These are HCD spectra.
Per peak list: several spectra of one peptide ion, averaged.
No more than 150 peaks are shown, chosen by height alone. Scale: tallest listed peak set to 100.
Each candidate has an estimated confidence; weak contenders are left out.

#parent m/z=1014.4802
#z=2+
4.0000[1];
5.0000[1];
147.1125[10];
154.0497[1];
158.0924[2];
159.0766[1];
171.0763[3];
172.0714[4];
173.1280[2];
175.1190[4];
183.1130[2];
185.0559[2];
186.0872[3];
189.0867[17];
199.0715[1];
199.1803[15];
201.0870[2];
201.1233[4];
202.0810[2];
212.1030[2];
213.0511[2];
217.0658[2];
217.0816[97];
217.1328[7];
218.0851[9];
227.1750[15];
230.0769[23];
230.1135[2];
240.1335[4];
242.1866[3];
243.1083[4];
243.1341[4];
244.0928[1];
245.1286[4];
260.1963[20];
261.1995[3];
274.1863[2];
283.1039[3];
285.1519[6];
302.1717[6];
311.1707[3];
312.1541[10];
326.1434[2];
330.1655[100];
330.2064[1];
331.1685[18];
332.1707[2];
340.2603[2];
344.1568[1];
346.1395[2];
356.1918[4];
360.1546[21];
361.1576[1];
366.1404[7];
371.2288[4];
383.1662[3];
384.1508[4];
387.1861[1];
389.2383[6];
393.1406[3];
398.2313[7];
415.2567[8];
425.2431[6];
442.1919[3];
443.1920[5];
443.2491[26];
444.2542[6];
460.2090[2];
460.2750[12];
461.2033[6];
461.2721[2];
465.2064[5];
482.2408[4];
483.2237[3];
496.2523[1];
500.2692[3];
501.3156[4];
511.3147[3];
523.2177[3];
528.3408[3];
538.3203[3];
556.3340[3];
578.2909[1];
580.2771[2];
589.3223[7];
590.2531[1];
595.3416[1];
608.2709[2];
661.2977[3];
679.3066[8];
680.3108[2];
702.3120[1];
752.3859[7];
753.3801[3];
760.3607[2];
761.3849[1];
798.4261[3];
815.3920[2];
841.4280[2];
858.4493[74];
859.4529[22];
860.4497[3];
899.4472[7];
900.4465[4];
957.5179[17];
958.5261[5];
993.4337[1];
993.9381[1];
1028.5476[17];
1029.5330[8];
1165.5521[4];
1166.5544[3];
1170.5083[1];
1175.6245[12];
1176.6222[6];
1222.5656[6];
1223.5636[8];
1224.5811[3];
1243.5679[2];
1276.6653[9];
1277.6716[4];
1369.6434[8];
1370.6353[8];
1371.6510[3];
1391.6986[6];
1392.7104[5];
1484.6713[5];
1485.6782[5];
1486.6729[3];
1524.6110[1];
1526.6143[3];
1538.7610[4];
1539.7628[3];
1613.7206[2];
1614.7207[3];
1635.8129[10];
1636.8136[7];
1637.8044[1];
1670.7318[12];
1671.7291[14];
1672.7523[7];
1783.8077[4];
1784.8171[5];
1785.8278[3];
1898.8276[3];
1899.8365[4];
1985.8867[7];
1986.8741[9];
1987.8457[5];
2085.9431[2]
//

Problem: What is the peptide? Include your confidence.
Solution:
1. DNYPFDTFAVPMEQVVR: firm

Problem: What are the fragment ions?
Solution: y1 175.1190; y2 274.1863; y4 501.3156; y7 858.4493; y8 957.5179; y9 1028.5476; y10 1175.6245; y11 1276.6653; y12 1391.6986; y13 1538.7610; y14 1635.8129; b2 230.0769; b3 393.1406; b10 1170.5083; y1-NH3 158.0924; y7-NH3 841.4280; b2-NH3 213.0511; a2 202.0810; int. PFD 360.1546; int. PFDT 461.2033; int. YPFD 523.2177; int. PFDTF 608.2709; int. PFDTFA 679.3066; int. PFD isotope 361.1576; int. PFDTFA isotope 680.3108; y7 isotope 859.4529; y7 2nd isotope 860.4497; y8 isotope 958.5261; y10 isotope 1176.6222; y11 isotope 1277.6716; y12 isotope 1392.7104; y13 isotope 1539.7628; y14 isotope 1636.8136; y14 2nd isotope 1637.8044